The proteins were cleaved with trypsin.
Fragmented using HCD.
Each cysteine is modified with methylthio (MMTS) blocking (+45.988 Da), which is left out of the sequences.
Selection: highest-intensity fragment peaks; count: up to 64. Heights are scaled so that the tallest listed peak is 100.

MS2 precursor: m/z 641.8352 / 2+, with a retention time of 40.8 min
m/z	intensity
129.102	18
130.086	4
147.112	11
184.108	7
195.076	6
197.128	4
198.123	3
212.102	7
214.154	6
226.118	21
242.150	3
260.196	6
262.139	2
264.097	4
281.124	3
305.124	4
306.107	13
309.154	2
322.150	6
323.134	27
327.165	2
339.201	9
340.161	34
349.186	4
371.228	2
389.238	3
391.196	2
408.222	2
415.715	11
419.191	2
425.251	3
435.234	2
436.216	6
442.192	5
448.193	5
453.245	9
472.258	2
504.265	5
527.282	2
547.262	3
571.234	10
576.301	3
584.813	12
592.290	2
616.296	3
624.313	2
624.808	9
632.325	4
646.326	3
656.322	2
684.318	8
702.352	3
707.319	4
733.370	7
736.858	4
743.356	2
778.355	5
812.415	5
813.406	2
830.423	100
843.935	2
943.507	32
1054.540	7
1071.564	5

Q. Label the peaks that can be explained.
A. 147.11 (y1 +K), 260.20 (y2 +L), 389.24 (y3 +E), 504.27 (y4 +D), 632.33 (y5 +Q), 733.37 (y6 +T), 830.42 (y7 +P), 415.72 (y7^2), 943.51 (y8 +L), 472.26 (y8^2), 1071.56 (y9 +Q), 584.81 (y10^2 +P), 212.10 (b2 +NP), 340.16 (b3 +Q), 453.25 (b4 +L), 129.10 (y1-18), 130.09 (y1-17), 371.23 (y3-18), 812.42 (y7-18), 1054.54 (y9-17), 527.28 (y9-18^2), 576.30 (y10-17^2), 195.08 (b2-17), 322.15 (b3-18), 323.13 (b3-17), 435.23 (b4-18), 436.22 (b4-17), 184.11 (a2), 425.25 (a4), 198.12 (int PQ-28), 214.15 (int QL-28), 226.12 (int PQ), 242.15 (int QL), 309.15 (int PTQ-18), 327.17 (int PTQ), 339.20 (int PQL), 442.19 (int PTQD), 571.23 (int PTQDE), 684.32 (int PTQDEL)

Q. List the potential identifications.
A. NPQLPTQDELK
Est. probability: 99%

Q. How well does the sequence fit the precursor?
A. Error in ppm: -0.5 (calculated m/z 641.8355).